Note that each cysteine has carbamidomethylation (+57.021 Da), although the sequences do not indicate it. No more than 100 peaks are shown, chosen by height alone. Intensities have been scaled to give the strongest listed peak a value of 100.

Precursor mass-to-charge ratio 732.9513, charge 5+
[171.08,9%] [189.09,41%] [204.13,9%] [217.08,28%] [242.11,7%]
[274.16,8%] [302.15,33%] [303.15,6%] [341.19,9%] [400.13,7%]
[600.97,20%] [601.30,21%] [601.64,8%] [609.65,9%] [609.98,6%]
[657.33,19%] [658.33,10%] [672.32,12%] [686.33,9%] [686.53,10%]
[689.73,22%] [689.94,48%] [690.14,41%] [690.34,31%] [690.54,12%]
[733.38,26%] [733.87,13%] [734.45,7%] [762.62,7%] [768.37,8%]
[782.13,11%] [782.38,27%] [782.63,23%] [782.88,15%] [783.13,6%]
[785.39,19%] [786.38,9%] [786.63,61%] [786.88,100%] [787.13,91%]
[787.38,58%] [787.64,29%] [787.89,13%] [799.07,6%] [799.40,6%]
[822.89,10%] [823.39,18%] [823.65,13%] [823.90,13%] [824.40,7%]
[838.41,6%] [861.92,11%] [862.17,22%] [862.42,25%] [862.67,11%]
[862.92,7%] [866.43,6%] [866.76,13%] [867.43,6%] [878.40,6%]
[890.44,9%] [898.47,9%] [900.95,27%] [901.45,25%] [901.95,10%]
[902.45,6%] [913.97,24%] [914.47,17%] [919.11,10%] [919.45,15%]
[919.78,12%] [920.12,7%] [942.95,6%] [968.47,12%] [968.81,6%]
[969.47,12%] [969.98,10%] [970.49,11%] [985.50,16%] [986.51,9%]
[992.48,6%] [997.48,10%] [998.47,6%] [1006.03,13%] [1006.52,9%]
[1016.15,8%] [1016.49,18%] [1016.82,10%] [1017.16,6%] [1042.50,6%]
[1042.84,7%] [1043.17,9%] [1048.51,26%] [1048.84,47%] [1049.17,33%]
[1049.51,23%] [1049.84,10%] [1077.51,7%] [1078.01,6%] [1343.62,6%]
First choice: SEPGFPGSFSASDKITDHPEADKFQSLQSQTHGK, probability 99%
Modified residues: none | Monoisotopic mass: 3659.7128 Da | Precursor error: +2.0 ppm | Protein: (thale cress) hypothetical protein (At4g37300, A0A7G2F438) | Residues: 43-76 | Species: Arabidopsis thaliana | Precursor neutral mass: 3659.720 Da
What each peak is:
mz,ion
204.13,y2
341.19,y3
657.33,y6
785.39,y7
898.47,y8
985.50,y9
900.95,y16²⁺
600.97,y16³⁺
1077.51,y19²⁺
799.07,y21³⁺
866.43,y23³⁺
919.11,y25³⁺
1016.15,y28³⁺
1048.51,y29³⁺
689.73,y32⁵⁺
217.08,b2
768.37,y7-NH3
189.09,a2
242.11,internal PGS
302.15,internal PGF
303.15,internal PGF 13C
601.30,y16³⁺ 13C
601.64,y16³⁺ 13C2
689.94,y32⁵⁺ 13C
690.14,y32⁵⁺ 13C2
690.34,y32⁵⁺ 13C3
799.40,y21³⁺ 13C
866.76,y23³⁺ 13C
901.45,y16²⁺ 13C
901.95,y16²⁺ 13C2
902.45,y16²⁺ 13C3
919.45,y25³⁺ 13C
919.78,y25³⁺ 13C2
920.12,y25³⁺ 13C3
986.51,y9 13C
1016.49,y28³⁺ 13C
1016.82,y28³⁺ 13C2
1017.16,y28³⁺ 13C3
1048.84,y29³⁺ 13C
1049.17,y29³⁺ 13C2
1049.51,y29³⁺ 13C3
1078.01,y19²⁺ 13C

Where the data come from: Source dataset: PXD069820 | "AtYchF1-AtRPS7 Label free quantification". Derived from Arabidopsis thaliana. Total protein from 11-day-old whole seedlings, chloroform-methanol precipitation, urea lysis, DTT/iodoacetamide, overnight tryptic digestion, C18 desalting; label-free LC-MS/MS on an Orbitrap Fusion Lumos. Sample details: material: whole seedlings; time: 11 days old. Proteins were digested with trypsin. Run on Orbitrap Fusion Lumos, fragmented with HCD.